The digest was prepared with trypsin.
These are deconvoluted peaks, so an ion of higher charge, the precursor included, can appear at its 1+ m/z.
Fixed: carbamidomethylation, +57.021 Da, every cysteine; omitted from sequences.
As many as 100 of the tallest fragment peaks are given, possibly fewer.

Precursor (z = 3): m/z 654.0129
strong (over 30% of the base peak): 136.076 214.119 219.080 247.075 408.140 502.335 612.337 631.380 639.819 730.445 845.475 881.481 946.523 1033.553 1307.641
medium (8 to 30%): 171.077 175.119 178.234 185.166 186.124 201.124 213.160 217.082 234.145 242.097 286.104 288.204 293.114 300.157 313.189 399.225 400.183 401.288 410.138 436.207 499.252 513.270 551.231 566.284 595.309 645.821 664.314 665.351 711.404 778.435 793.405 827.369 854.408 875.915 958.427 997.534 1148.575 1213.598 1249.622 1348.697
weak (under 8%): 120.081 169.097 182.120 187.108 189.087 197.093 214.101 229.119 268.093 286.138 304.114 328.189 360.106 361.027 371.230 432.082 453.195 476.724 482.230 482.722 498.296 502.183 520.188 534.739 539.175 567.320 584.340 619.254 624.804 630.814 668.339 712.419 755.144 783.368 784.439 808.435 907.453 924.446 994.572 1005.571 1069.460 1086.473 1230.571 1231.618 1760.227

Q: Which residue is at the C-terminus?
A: Arginine [R].

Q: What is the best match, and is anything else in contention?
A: VNVADIVTDSTDVETLLR
Chance of being right: 99%

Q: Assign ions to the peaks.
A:
int ST-H2O 171.077
y1 175.119
int IV-CO 185.166
a2 186.124
int ST 189.087
b2-NH3 197.093
int VT 201.124
int IV 213.160
b2 214.119
int TD 217.082
int DI 229.119
int TDS-H2O 286.104
int VAD 286.138
y2 288.204
int ADI 300.157
int TDS 304.114
b3 313.189
int DIV 328.189
int VADI 399.225
int NVAD 400.183
y3 401.288
b5-NH3 482.230
b5 499.252
y4 502.335
y10-NH3^2+ 566.284
a6 584.340
b6-NH3 595.309
b6 612.337
y5 631.380
b7 711.404
y6 730.445
y7 845.475
y8 946.523
y9 1033.553
y10 1148.575
y11-H2O 1231.618
y11 1249.622
y12 1348.697